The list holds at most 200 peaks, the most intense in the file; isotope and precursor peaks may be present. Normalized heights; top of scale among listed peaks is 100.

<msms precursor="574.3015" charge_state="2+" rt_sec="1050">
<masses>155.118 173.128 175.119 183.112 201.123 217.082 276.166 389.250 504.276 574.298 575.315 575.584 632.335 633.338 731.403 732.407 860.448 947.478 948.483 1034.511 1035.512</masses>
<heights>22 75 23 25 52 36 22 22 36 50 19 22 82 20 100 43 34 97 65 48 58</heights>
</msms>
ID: LSSEVQDITR - very strong, 99%
Modifications: none | Formula: C47H82N14O19 | Calculated mass: 1146.5881 Da | Measured neutral mass: 1146.588 Da | Stretches of unproven order: none
Interpreted peaks:
y6 731.403
y8 947.478
y5 632.335
a2 173.128
y8+i 948.483
y9+i 1035.512
b2 201.123
precursor²⁺ 574.298
y9 1034.511
y6+i 732.407
y4 504.276
internal SE 217.082
y7 860.448
b2-H2O 183.112
y1 175.119
y2 276.166
y3 389.250
y5+i 633.338

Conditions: The sample: material: biological traces on historical clothing; extract: SDS-PAGE single band, trypsin digest. The proteins had been digested by trypsin. Mass spectrometer used: Orbitrap Astral.